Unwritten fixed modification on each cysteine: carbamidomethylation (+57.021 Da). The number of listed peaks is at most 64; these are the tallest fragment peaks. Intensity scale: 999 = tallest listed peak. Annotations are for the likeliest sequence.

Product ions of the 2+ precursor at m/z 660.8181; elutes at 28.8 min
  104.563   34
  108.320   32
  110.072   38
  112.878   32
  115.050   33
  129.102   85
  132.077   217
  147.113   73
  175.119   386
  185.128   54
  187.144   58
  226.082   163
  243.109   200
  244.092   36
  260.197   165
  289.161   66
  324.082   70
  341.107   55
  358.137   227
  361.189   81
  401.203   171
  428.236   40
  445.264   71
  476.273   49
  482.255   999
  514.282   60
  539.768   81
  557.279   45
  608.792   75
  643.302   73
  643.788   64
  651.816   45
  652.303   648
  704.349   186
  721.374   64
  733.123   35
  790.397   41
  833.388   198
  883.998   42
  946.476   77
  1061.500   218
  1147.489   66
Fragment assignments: 175.119 -> y1 +R | 289.161 -> y2 +N | 445.264 -> y3 +R | 721.374 -> y5 +FE | 361.189 -> y5 2+ | 482.255 -> y7 2+ +LE | 539.768 -> y8 2+ +D | 243.109 -> b2 +NQ | 358.137 -> b3 +D | 428.236 -> y3-NH3 | 557.279 -> y4-NH3 | 704.349 -> y5-NH3 | 833.388 -> y6-NH3 | 946.476 -> y7-NH3 | 1061.500 -> y8-NH3 | 226.082 -> b2-NH3 | 341.107 -> b3-NH3 | 651.816 -> precursor-H2O 2+ | 652.303 -> precursor-NH3 2+ | 244.092 -> QD internal
Proposed sequence: NQDLEFERNR
Probability correct: 0.99
PTMs: none
Elemental formula: C54H85N19O20
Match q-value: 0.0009
Protein match: Cytoplasmic aconitate hydratase (ACO1, P21399)
Position in protein: 142-151
Species: Homo sapiens
Residues whose order the peaks leave open: N1-Q2, L4-E5, F6-E7

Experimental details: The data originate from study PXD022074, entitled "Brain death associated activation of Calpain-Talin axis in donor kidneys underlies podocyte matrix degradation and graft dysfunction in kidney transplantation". Species sampled: Homo sapiens. The study asks whether proteolytic degradation of podocyte cytoskeletal proteins in kidneys donated after brain death relates to post-transplant graft dysfunction. Pooled donor kidney biopsies from suboptimal and good outcome groups were separated by SDS-PAGE, and gel lanes were cut into slices for protein topography and migration analysis (PROTOMAP). Each pool was run in two aliquot lanes. Recorded for this sample: run type: fraction series; material: kidney cortex biopsy, pooled; fraction: gel slice 08. Digestion enzyme: trypsin. Acquired on Q Exactive HF.